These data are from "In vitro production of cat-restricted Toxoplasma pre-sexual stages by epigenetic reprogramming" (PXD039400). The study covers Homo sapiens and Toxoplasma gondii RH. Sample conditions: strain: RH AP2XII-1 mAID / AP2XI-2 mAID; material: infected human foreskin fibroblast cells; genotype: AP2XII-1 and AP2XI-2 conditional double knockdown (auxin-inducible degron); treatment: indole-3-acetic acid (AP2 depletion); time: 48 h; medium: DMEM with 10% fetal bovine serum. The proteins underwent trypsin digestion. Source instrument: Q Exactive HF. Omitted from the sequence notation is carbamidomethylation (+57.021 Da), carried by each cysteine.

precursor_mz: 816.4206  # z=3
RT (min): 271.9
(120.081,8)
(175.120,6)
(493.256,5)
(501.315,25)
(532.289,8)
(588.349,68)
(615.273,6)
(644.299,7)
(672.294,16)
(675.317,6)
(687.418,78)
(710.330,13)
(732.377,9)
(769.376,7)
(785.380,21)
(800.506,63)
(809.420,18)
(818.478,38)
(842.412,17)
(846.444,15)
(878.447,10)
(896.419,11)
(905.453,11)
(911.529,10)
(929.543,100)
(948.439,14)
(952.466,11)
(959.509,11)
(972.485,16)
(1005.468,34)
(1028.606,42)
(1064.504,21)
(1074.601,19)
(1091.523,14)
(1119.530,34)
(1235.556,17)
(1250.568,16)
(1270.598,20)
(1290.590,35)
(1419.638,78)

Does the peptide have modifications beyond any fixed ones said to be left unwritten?
No modifications to list.

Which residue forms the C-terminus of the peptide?
R (arginine).

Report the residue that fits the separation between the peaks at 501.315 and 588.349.
Taking the difference yields 87.034, in agreement with serine (S), residue mass 87.032.

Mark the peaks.
175.120 is y1, 501.315 is y5, 588.349 is y6, 687.418 is y7, 800.506 is y8, 929.543 is y9, 1028.606 is y10, 672.294 is b6, 785.380 is b7, 842.412 is b8, 1005.468 is b9, 1290.590 is b12, 1419.638 is b13, 710.330 is b13++, 911.529 is y9-H2O, 644.299 is a6, 120.081 is imm. F

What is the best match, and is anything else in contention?
* AVCGFHLGYLDGEVELVSGVVAR [near certain, 99%]

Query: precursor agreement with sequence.
The calculated m/z comes out at 816.4178, for an error of +3.5 ppm.

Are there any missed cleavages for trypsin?
No missed cleavages.

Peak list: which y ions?
y1, y5, y6, y7, y8, y9 and y10.